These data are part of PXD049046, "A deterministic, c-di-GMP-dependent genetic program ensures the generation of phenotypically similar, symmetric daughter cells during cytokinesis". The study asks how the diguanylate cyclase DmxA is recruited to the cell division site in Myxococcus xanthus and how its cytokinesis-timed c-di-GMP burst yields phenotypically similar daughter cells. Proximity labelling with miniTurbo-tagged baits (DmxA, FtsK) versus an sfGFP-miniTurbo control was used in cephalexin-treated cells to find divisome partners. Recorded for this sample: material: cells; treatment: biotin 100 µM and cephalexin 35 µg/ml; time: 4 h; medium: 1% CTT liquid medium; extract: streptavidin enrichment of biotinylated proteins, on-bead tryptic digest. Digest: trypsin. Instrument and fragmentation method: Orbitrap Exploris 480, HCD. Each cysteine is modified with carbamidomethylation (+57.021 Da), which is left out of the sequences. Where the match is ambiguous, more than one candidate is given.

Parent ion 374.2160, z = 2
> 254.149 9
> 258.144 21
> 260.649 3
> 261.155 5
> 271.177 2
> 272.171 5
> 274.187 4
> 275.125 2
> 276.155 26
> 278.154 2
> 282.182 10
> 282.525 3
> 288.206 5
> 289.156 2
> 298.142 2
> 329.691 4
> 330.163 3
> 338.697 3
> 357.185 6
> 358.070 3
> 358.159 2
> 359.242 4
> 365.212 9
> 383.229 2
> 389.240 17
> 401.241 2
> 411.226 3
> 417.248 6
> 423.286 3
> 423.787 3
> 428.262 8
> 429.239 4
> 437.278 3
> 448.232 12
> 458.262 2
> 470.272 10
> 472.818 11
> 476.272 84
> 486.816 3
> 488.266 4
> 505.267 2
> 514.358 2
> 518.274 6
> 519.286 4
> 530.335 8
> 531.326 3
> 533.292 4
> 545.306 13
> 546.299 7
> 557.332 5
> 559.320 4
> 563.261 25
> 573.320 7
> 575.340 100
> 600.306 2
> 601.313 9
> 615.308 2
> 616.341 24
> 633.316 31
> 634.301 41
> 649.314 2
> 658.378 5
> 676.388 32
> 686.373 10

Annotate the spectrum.
276.155 y2 +EK, 389.240 y3 +L, 476.272 y4 +S, 575.340 y5 +V, 676.388 y6 +T, 338.697 y6^2, 601.313 b6, 258.144 y2-H2O, 458.262 y4-H2O, 557.332 y5-H2O, 658.378 y6-H2O, 329.691 y6-H2O^2, 254.149 b3-H2O, 365.212 precursor-H2O^2, 401.241 internal TVSL

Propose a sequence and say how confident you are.
ATVSLEK
Posterior probability: 0.99

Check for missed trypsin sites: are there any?
It has none.

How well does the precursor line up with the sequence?
The error is 0.0 ppm relative to the theoretical m/z of 374.2160.